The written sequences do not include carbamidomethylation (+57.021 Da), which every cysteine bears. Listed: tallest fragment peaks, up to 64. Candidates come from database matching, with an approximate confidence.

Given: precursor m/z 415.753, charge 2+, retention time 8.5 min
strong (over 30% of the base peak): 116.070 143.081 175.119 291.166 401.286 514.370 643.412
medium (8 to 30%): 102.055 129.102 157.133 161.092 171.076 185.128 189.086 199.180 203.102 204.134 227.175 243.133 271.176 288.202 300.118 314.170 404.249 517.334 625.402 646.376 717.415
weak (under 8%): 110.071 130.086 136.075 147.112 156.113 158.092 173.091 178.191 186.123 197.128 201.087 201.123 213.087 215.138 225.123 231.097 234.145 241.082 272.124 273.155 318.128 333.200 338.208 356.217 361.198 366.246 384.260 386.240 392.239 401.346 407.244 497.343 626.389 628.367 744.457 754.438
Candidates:
1. LAELLSGK	secure, 99%
PTMs: none; Formula: C37H67N9O12; Calculated mass: 829.4909 Da; Matched intensity: 26%; Backbone bonds with an ion: 7 of 7; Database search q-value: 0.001
Identified fragments:
| m/z | ion |
|---|---|
| 291.166 | y3 |
| 157.133 | a2 |
| 717.415 | y7 |
| 646.376 | y6 |
| 404.249 | y4 |
| 185.128 | b2 |
| 204.134 | y2 |
| 102.055 | imm E |
| 314.170 | b3 |
| 129.102 | y1-H2O |
| 517.334 | y5 |
| 147.112 | y1 |
| 628.367 | y6-H2O |
| 356.217 | int(ELL) |
| 130.086 | y1-NH3 |
| 338.208 | int(ELL-H2O) |
| 273.155 | y3-H2O |
| 186.123 | y2-H2O |
| 386.240 | y4-H2O |

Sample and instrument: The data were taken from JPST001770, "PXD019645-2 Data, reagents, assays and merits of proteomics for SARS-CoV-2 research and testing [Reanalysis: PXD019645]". Digestion enzyme: trypsin. MS/MS acquired on Orbitrap Fusion Lumos.